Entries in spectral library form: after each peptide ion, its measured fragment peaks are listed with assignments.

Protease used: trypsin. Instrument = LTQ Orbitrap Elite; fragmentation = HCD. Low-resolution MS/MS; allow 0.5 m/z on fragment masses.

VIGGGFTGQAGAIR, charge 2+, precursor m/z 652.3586
120.13 (14) "Imm-F"
129.12 (13)
130.09 (7)
136.00 (8)
154.09 (7)
175.18 (10) "y1"
185.15 (55) "a2"
213.13 (20) "b2"
249.04 (8)
288.19 (7) "y2"
291.22 (11)
356.17 (8) "a5"
357.33 (10)
359.98 (7)
420.20 (8)
456.34 (7)
487.37 (12) "y5"
488.14 (8)
503.15 (8)
537.30 (9) "y12-H2O 2+"
558.84 (8)
587.27 (9)
588.27 (7)
598.28 (8) "y6-NH3"
603.06 (10) "y13 2+"
615.32 (13) "y6"
620.02 (8)
634.56 (13)
642.55 (11)
643.54 (9)
672.40 (29) "y7"
673.38 (9) "y7 M+1"
773.50 (34) "y8"
774.40 (15) "y8 M+1"
920.57 (7) "y9"
1034.54 (14) "y11"
1035.57 (7) "y11 M+1"
1091.62 (100) "y12"
1092.61 (50) "y12 M+1"
1204.67 (7) "y13"
Confidence in the match: 99%

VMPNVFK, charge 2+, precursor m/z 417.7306
104.12 (10) "Imm-M"
110.10 (9)
120.08 (5) "Imm-F"
129.07 (10) "y1-H2O"
130.12 (5)
147.14 (8) "y1"
155.09 (100)
156.07 (7)
158.10 (3)
184.28 (3)
203.15 (89) "a2"
204.19 (8)
212.09 (38)
213.11 (3)
214.12 (6) "b2-NH3"
231.13 (9) "b2"
245.12 (3)
273.13 (11)
283.17 (5)
290.97 (3)
294.21 (20) "y2"
295.21 (3)
302.79 (23) "y5 2+"
311.20 (49)
312.17 (7)
361.29 (3)
393.26 (13) "y3"
394.38 (3) "y3 M+1"
400.00 (4)
413.24 (3)
430.22 (7)
442.25 (3) "b4"
458.25 (12)
459.23 (3)
490.32 (4) "y4-NH3"
507.35 (14) "y4"
587.38 (4) "y5-NH3"
604.37 (90) "y5"
605.36 (27) "y5 M+1"
735.45 (7) "y6"
Confidence in the match: 99%

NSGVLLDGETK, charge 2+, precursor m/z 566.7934
120.17 (19)
121.10 (11)
129.09 (18) "y1-H2O"
147.17 (13) "y1"
157.01 (15)
173.01 (17)
174.06 (29) "a2"
202.15 (57) "b2"
230.07 (61)
231.14 (26)
232.08 (18)
233.07 (10)
241.13 (12) "b3-H2O"
248.14 (11) "y2"
259.05 (31) "b3"
301.07 (12)
302.08 (18)
303.20 (13)
330.13 (14) "a4"
358.17 (22) "b4"
434.20 (23) "y4"
549.16 (46) "y5"
557.62 (14) "precursor-H2O 2+"
558.73 (12)
662.34 (60) "y6"
663.26 (22) "y6 M+1"
681.29 (23) "b7-H2O"
682.32 (21)
683.35 (33)
684.25 (21)
775.49 (100) "y7"
776.52 (35) "y7 M+1"
829.36 (19)
830.45 (35)
831.40 (44)
832.44 (12)
874.57 (15) "y8"
931.58 (50) "y9"
932.58 (19) "y9 M+1"
1028.57 (15)
Confidence in the match: 99%

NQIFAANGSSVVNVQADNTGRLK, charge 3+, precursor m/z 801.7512
226.07 (16) "b2-NH3"
243.14 (58) "b2"
244.14 (6)
308.11 (7)
356.20 (29) "b3"
357.18 (6) "b3 M+1"
503.26 (6) "b4"
540.16 (4)
574.31 (5) "b5"
608.24 (5) "y11 2+"
688.46 (8) "y6"
758.43 (8)
784.53 (4)
794.25 (4)
823.16 (13) "y16 2+"
823.87 (4)
871.69 (6)
874.53 (7) "y8"
880.32 (28) "y17 2+"
881.02 (8)
907.18 (4)
915.80 (41) "y18 2+ or b18 2+"
916.60 (10)
951.32 (45) "y19 2+"
952.17 (19)
1002.60 (8) "y9"
1003.62 (5) "y9 M+1"
1007.07 (4)
1016.20 (9)
1024.82 (100) "y20 2+"
1025.69 (43)
1058.80 (4)
1072.86 (4)
1081.41 (53) "y21 2+"
1082.24 (28)
1102.61 (4)
1215.72 (13) "y11"
1216.72 (7) "y11 M+1"
1314.81 (7) "y12"
1315.78 (5) "y12 M+1"
Confidence in the match: 99%

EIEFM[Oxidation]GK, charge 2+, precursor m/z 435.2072
102.08 (29) "a1"
120.06 (12) "Imm-F"
129.12 (37) "y1-H2O"
130.13 (12)
143.15 (7)
147.13 (10) "y1"
157.05 (13)
175.10 (7)
186.17 (7) "y2-H2O"
197.11 (100)
198.18 (8)
202.16 (9)
203.15 (8)
204.15 (47) "y2"
214.15 (6)
215.20 (47) "a2"
225.13 (15) "b2-H2O"
231.12 (7)
273.23 (40)
284.47 (13)
285.26 (6)
287.22 (13)
314.97 (7)
334.89 (38)
351.19 (23) "y3"
354.17 (8) "b3-H2O"
385.01 (16)
394.35 (9)
406.18 (10)
498.25 (41) "y4"
499.24 (9) "y4 M+1"
545.32 (23)
546.29 (7)
563.32 (28)
564.31 (8)
609.29 (27) "y5-H2O"
610.30 (9)
627.32 (52) "y5"
628.31 (17) "y5 M+1"
644.27 (10)
Confidence in the match: 99%

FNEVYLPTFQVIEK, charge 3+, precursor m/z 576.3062
147.13 (20) "y1"
171.04 (44)
199.05 (14)
221.08 (19)
239.14 (23)
244.17 (15) "b2-H2O"
262.14 (14) "b2"
263.17 (14)
276.19 (12) "y2"
299.11 (15)
343.22 (19)
355.15 (100)
389.23 (17) "y3"
391.13 (25) "b3"
446.31 (12)
472.41 (21)
473.16 (15)
474.23 (13)
481.49 (73) "y8 2+"
488.40 (19) "y4"
490.22 (23) "b4"
554.20 (15)
558.26 (16)
559.29 (12)
562.40 (14)
570.97 (14)
608.31 (14)
625.28 (16) "a5"
630.74 (12)
763.51 (24) "y6"
813.42 (17)
814.42 (14)
864.54 (27) "y7"
865.54 (22)
874.48 (14)
943.62 (20)
944.58 (22) "y8-NH3"
945.57 (12) "y8-NH3 M+1"
961.62 (25) "y8"
962.53 (22)
Confidence in the match: 99%